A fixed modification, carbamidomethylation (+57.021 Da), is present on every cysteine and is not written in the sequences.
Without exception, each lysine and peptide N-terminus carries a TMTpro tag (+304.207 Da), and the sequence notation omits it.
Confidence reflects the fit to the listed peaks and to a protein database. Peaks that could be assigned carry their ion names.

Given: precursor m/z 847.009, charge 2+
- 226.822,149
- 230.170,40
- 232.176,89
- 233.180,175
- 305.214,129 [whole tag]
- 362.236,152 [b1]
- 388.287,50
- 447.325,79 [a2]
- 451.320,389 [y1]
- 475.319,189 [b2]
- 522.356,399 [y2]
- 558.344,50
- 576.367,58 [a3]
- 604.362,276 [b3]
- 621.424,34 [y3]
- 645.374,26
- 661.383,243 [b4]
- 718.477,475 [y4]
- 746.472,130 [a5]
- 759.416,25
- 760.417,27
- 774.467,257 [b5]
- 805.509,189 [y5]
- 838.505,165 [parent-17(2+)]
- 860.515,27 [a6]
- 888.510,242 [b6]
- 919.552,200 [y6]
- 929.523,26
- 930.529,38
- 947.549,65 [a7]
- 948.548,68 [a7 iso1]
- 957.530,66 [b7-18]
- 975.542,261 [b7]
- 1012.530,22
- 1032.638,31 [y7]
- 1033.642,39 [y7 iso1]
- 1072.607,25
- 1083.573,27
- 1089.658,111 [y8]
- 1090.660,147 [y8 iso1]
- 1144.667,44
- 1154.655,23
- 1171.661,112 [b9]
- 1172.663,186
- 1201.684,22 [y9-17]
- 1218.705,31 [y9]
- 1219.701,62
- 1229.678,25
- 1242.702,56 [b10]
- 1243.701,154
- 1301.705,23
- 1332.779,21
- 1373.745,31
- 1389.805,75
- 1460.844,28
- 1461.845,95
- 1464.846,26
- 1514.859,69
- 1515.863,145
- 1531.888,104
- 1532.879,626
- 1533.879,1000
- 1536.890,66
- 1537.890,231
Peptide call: GLEGINSPVAK
Estimated confidence: 99%
Modifications: only the fixed ones; Chemical formula: C63[13C]14H131N15[15N]4O22; Calculated monoisotopic mass: 1692.0067 Da; Intensity explained: 55%; Backbone bonds with an ion: 10 of 10

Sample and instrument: Enzymatic digestion was performed using trypsin. The data come from Orbitrap Fusion Lumos.